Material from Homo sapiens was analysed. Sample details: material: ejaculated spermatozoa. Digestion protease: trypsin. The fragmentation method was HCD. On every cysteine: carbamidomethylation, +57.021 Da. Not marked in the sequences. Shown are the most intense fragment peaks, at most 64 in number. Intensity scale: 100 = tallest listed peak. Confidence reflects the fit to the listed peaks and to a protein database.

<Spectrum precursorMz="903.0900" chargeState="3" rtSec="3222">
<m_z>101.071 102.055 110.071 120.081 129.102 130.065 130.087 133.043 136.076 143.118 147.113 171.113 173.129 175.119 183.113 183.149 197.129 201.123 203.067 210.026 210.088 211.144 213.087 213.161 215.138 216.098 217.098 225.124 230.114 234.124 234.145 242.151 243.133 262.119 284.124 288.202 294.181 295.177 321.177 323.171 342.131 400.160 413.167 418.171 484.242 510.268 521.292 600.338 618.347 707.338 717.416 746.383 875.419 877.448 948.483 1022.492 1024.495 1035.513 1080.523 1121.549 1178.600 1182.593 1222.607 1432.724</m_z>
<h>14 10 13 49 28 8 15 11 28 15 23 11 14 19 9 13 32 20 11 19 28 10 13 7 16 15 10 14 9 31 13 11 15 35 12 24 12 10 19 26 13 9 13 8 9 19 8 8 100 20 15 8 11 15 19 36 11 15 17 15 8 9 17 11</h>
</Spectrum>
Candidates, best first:
* NFSSISAALEDSQSSFSACVPSLSSK at M+1	0.85
* anything else	0.15
Molecular formula: C114H180N30O44S
Theoretical neutral mass: 2705.2490 Da
Protein: Conserved oligomeric Golgi complex subunit 2 (COG2, Q14746)
Protein's organism: Homo sapiens
Residues whose order the peaks leave open: N1-F2, S3-A7, A8-S15, S22-L23
Fragment ions:
  147.113 y1
  234.145 y2
  321.177 y3
  521.292 y5
  618.347 y6
  717.416 y7
  877.448 y8
  948.483 y9
  1035.513 y10
  1182.593 y11
  262.119 b2
  707.338 b7
  129.102 y1-H2O
  130.087 y1-NH3
  600.338 y6-H2O
  418.171 b4-H2O
  234.124 a2
  230.114 int SAA
  101.071 Imm-Q
  102.055 Imm-E
  120.081 Imm-F
  133.043 Imm-C(cam)